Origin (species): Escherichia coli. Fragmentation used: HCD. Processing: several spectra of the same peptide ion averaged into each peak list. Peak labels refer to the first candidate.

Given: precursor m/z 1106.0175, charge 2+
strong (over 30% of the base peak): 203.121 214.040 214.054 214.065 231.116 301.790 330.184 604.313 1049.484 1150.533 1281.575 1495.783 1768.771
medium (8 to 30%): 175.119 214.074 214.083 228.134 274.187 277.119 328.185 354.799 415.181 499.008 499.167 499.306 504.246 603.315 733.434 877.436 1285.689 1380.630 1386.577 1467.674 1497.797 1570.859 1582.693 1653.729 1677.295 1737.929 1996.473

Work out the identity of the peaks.
175.119 y1 +R, 274.187 y2 +V, 877.436 y7, 1049.484 y9 +GD, 1150.533 y10 +T, 1281.575 y11 +M, 1380.630 y12 +V, 1467.674 y13 +S, 1582.693 y14 +D, 1653.729 y15 +A, 1768.771 y16 +D, 231.116 b2 +MV, 330.184 b3 +V, 203.121 a2, 328.185 int(VLD), 415.181 int(LDAD)

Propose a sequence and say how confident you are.
MVVLDADSVMTGDC(cam)LC(cam)GLVR - 0.99

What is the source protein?
Glucans biosynthesis glucosyltransferase H (mdoH, P62517), residues 342 to 361.

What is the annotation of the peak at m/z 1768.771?
You are looking at y16 at m/z 1768.771, which corresponds to the last 16 residues (DADSVMTGDCLCGLVR), charge 1+.

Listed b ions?
b2 and b3.

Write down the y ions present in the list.
y1, y2, y7, y9, y10, y11, y12, y13, y14, y15 and y16.